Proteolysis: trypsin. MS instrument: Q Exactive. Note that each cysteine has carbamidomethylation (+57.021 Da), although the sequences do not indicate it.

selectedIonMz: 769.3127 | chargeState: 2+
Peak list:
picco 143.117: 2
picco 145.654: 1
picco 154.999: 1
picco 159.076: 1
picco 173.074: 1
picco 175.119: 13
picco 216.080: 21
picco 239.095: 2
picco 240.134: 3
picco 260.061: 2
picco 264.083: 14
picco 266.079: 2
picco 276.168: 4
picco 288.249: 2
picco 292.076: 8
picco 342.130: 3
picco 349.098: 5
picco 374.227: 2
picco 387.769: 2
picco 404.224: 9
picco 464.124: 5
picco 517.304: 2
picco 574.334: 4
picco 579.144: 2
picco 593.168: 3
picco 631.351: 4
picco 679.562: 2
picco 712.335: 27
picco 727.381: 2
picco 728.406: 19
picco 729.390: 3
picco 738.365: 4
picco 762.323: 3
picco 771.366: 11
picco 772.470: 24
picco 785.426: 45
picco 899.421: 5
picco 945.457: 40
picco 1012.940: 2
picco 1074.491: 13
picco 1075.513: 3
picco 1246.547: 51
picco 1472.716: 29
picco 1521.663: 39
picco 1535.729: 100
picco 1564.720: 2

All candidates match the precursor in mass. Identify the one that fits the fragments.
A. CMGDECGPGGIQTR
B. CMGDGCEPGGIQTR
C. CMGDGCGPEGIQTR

A fits best. b and y ions matched in the spectrum: 15 for A, 12 for B and 10 for C.

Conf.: 99%
Interpreted peaks: 175.119 [y1]; 276.168 [y2]; 404.224 [y3]; 517.304 [y4]; 574.334 [y5]; 631.351 [y6]; 728.406 [y7]; 785.426 [y8]; 945.457 [y9]; 1074.491 [y10]; 1246.547 [y12]; 292.076 [b2]; 349.098 [b3]; 464.124 [b4]; 593.168 [b5]; 264.083 [a2]